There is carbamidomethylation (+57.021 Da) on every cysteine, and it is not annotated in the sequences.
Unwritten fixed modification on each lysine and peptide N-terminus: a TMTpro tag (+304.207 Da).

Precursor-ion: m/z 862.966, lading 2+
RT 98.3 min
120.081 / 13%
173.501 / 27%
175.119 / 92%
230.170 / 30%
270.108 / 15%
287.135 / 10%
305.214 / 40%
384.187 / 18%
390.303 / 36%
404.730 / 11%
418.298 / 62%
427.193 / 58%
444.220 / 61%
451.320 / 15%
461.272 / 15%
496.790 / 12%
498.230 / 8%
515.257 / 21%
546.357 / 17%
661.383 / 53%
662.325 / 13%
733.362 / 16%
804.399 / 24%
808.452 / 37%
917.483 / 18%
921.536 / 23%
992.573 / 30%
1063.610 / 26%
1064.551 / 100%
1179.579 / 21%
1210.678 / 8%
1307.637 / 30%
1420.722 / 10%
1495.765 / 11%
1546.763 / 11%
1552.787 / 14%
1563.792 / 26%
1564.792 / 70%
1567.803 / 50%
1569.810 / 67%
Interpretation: LQDFLAAFAPGDR - very strong
Mods: only the fixed ones
Chemical formula: C73[13C]7H122N18[15N]2O22
Calculated monoisotopic mass: 1723.9218 Da
Bond coverage: 10 of 12
Protein: non-specific serine/threonine protein kinase (Mast3, A0A8I6A5R8)
Protein positions: 222-234
Species: Rattus norvegicus
Assignments: 175.119: y1 | 444.220: y4 | 515.257: y5 | 662.325: y6 | 733.362: y7 | 804.399: y8 | 917.483: y9 | 1064.551: y10 | 1179.579: y11 | 1307.637: y12 | 418.298: b1 | 546.357: b2 | 661.383: b3 | 808.452: b4 | 921.536: b5 | 992.573: b6 | 1063.610: b7 | 1210.678: b8 | 427.193: y4-NH3 | 498.230: y5-NH3 | 390.303: a1 | 270.108: internal PGD | 120.081: Imm-F | 305.214: whole tag

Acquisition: Sample origin: Rattus norvegicus. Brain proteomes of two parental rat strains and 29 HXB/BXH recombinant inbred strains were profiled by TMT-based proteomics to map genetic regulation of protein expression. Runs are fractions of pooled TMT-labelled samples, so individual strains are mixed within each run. Sample details: material: whole brain. The peptides come from proteins digested with trypsin. Precursors were fragmented using HCD; instrument: Orbitrap Fusion.